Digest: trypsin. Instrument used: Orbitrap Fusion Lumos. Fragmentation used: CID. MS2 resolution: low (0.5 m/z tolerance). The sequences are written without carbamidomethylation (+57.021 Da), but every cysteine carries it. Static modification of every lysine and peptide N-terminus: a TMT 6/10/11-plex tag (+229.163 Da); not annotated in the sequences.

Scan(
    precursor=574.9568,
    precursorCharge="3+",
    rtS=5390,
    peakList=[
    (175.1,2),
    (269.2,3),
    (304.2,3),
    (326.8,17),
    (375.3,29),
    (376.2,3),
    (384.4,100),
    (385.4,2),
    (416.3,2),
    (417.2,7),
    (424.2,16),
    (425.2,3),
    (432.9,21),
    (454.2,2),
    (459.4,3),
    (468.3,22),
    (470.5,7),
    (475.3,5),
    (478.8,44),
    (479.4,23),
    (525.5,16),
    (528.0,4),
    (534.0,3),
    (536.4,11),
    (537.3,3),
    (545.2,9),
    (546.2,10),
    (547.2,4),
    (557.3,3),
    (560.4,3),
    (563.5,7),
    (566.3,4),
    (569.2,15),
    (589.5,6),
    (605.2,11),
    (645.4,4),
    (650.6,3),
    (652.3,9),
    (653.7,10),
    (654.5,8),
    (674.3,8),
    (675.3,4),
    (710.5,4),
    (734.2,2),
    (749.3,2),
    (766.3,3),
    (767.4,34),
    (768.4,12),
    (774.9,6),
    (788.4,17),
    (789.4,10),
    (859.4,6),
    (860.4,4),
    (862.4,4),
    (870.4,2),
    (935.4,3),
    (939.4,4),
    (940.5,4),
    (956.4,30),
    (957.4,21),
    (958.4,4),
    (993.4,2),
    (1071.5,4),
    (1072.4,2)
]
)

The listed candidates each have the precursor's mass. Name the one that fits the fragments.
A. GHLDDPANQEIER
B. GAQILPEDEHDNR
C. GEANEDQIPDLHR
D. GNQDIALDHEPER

GHLDDPANQEIER, labeled A. Matching b and y ions: 27 for A, 2 for B, 7 for C and 4 for D.

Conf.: almost certain, 99%
Fragment assignments: y1 = 175.1, b3(2+) = 269.2, y2 = 304.2, b4(2+) = 326.8, b5-H2O(2+) = 375.3, b5(2+) = 384.4, y3 = 417.2, b2 = 424.2, b2 isotope = 425.2, b6(2+) = 432.9, b7(2+) = 468.3, y8(2+) = 478.8, b8(2+) = 525.5, y9(2+) = 536.4, y4 = 546.2, y4 isotope = 547.2, precursor-H2O(3+) = 569.2, b9(2+) = 589.5, b4 = 652.3, b10(2+) = 653.7, y5 = 674.3, y5 isotope = 675.3, b5-H2O = 749.3, b5 = 767.4, b5 isotope = 768.4, b12(2+) = 774.9, y6 = 788.4, y6 isotope = 789.4, y7 = 859.4, y7 isotope = 860.4, b7 = 935.4, y8-NH3 = 939.4, y8 = 956.4, y8 isotope = 957.4, y9 = 1071.5, y9 isotope = 1072.4